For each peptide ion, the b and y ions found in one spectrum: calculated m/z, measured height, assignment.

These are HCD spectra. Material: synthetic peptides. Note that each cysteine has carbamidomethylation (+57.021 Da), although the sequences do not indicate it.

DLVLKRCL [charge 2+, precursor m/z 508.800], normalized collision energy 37
229.118  61 b2+ / 288.668  5 y4++ / 292.133  3 y2+ / 328.187  9 b3+ / 345.210  13 y5++ /
394.744  16 y6++ / 448.234  18 y3+ / 451.286  5 y7++ / 576.329  79 y4+ / 689.413  100 y5+ /
788.481  53 y6+

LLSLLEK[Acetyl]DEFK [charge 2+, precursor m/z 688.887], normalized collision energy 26
147.113  4 y1+ / 227.175  42 b2+ / 294.181  8 y2+ / 314.207  26 b3+ / 423.224  3 y3+ /
427.292  13 b4+ / 475.745  10 y7++ / 532.287  4 y8++ / 538.251  9 y4+ / 540.376  5 b5+ /
575.803  10 y9++ / 632.345  5 y10++ / 669.418  2 b6+ / 708.356  19 y5+ / 837.399  56 y6+ /
950.483  60 y7+ / 1063.567  19 y8+ / 1083.593  2 b9+ / 1150.599  100 y9+ / 1263.683  5 y10+

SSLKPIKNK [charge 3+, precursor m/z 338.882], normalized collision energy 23
147.113  10 y1+ / 175.071  22 b2+ / 261.156  10 y2+ / 300.197  13 y5++ / 364.245  26 y6++ /
389.251  12 y3+ / 420.787  42 y7++ / 434.766  10 b8++ / 464.303  82 y8++ / 502.335  3 y4+ /
513.303  3 b5+ / 599.388  100 y5+ / 626.387  3 b6+ / 727.482  6 y6+

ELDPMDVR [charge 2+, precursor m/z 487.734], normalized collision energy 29
175.119  6 y1+ / 243.134  6 b2+ / 274.187  49 y2+ / 309.157  82 y5++ / 358.161  2 b3+ /
366.671  11 y6++ / 389.214  17 y3+ / 520.255  18 y4+ / 617.308  100 y5+ / 732.334  32 y6+ /
845.419  1 y7+

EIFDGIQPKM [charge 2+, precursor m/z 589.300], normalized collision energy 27
150.058  3 y1+ / 243.134  26 b2+ / 278.153  7 y2+ / 375.206  72 y3+ / 390.202  2 b3+ /
468.236  17 y8++ / 503.265  17 y4+ / 505.229  1 b4+ / 562.251  4 b5+ / 616.349  6 y5+ /
673.370  41 y6+ / 675.335  3 b6+ / 788.397  52 y7+ / 803.393  3 b7+ / 935.466  100 y8+

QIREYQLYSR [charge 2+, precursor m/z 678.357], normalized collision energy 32
175.119  100 y1+ / 242.150  10 b2+ / 262.151  37 y2+ / 345.682  2 b5++ / 398.251  21 b3+ /
409.711  23 b6++ / 425.214  42 y3+ / 466.253  12 b7++ / 527.294  17 b4+ / 538.298  43 y4+ /
557.786  28 y8++ / 591.301  3 b9++ / 614.328  21 y9++ / 666.357  47 y5+ / 690.357  17 b5+ /
818.416  56 b6+ / 829.420  63 y6+ / 931.500  61 b7+ / 958.463  65 y7+ / 1094.563  33 b8+ /
1114.564  3 y8+ / 1181.595  33 b9+

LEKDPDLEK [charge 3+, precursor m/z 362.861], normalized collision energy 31
147.113  51 y1+ / 243.134  14 b2+ / 243.632  6 b4++ / 276.155  22 y2+ / 301.163  7 y5++ /
389.239  31 y3+ / 422.724  17 y7++ / 486.256  16 b4+ / 487.245  9 y8++ / 504.266  20 y4+ /
583.309  5 b5+ / 601.319  100 y5+ / 698.336  13 b6+ / 716.346  51 y6+

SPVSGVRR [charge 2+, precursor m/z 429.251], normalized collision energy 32
175.119  85 y1+ / 185.092  55 b2+ / 244.159  3 y4++ / 284.160  15 b3+ / 287.675  10 y5++ /
331.220  3 y2+ / 337.209  14 y6++ / 371.193  7 b4+ / 385.735  100 y7++ / 428.214  3 b5+ /
487.310  21 y4+ / 527.282  4 b6+ / 574.342  70 y5+ / 673.410  25 y6+ / 683.383  20 b7+